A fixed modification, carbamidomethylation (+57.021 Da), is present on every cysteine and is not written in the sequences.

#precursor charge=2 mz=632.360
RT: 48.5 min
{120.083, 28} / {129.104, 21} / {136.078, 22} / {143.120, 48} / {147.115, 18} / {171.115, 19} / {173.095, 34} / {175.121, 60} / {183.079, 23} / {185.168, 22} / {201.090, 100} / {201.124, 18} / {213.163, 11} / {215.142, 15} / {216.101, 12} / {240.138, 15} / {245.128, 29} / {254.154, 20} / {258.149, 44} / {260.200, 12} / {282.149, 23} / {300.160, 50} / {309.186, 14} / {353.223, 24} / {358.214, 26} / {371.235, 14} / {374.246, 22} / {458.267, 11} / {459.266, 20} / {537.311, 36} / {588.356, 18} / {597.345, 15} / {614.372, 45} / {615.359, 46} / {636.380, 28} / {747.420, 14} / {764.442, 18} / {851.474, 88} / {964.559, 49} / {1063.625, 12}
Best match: EAVLSQVYNLK, 0.99
Monoisotopic mass: 1262.6871 Da
Matched intensity: 61%
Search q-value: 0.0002
Order not fixed by the main ion series: E1-A2
Ions assigned:
y1-H2O 129.10
imm. Y 136.08
AV-CO internal 143.12
y1 147.12
AV internal 171.12
a2 173.10
b2-H2O 183.08
VL-CO internal 185.17
b2 201.09
VL internal 213.16
SQ internal 216.10
y2 260.20
b3-H2O 282.15
b3 300.16
AVLS internal 371.24
y3 374.25
y4 537.31
y5 636.38
y6-NH3 747.42
y6 764.44
y7 851.47
y8 964.56
y9 1063.63

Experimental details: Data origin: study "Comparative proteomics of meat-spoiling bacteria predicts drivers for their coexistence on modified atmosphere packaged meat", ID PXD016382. enzyme=trypsin. Instrument = Q Exactive HF-X; fragmentation = HCD.